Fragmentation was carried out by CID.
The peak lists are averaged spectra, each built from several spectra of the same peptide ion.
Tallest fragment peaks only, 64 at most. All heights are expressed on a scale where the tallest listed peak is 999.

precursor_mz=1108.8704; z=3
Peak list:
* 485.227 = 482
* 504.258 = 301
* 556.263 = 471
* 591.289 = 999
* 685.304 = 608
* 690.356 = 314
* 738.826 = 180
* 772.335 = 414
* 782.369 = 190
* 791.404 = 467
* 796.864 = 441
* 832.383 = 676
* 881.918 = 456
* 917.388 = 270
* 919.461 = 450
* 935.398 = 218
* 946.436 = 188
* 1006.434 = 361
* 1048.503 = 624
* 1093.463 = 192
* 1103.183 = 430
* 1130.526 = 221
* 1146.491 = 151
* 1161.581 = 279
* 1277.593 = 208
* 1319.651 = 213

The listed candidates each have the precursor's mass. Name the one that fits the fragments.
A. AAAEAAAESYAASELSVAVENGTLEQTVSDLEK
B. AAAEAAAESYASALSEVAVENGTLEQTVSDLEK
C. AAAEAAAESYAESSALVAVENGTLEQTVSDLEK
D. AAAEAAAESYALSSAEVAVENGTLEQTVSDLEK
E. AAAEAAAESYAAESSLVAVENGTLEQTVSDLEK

Best fit: B
A count of matched b and y ions gives 14 for A, 16 for B, 14 for C, 14 for D and 14 for E.

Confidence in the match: near certain
Fragment matches:
  485.227 b6
  504.258 y4
  556.263 b7
  591.289 y5
  685.304 b8
  690.356 y6
  772.335 b9
  791.404 y7
  917.388 b10-H2O
  919.461 y8
  935.398 b10
  1006.434 b11
  1048.503 y9
  1093.463 b12
  1103.183 parent-NH3+++
  1146.491 b13-H2O
  1161.581 y10
  1277.593 b14
  1319.651 y12